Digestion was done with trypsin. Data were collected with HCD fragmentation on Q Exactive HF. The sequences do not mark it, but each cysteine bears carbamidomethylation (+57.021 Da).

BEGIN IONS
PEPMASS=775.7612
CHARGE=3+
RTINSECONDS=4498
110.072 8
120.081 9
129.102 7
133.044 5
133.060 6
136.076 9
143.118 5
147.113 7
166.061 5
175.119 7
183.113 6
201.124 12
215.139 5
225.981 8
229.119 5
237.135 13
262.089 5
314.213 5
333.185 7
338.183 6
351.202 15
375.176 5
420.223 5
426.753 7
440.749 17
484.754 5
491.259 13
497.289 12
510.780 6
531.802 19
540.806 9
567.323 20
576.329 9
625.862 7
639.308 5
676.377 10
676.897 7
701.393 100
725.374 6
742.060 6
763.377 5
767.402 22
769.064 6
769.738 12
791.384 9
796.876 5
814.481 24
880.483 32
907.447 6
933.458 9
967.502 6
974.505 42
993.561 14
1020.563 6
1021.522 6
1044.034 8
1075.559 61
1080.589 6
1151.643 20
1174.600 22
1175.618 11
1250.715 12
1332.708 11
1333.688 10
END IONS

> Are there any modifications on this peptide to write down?
No, there is none to report.

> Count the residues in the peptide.
Its length is 22 residues.

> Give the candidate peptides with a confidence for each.
LDRDPGLLLSAVTCLPLASSAR (confidence 99%)

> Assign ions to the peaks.
  133.044 imm C(cam)
  175.119 y1
  201.124 a2
  229.119 b2
  333.185 y3
  351.202 y7²⁺
  420.223 y4
  440.749 b8²⁺
  491.259 y5
  497.289 b9²⁺
  531.802 b10-H2O²⁺
  540.806 b10²⁺
  567.323 b11-H2O²⁺
  576.329 b11²⁺
  625.862 b12²⁺
  676.377 b13²⁺
  701.393 y7
  767.402 b7
  814.481 y8
  880.483 b8
  974.505 y9
  993.561 b9
  1075.559 y10
  1080.589 b10
  1151.643 b11
  1250.715 b12
  1332.708 y13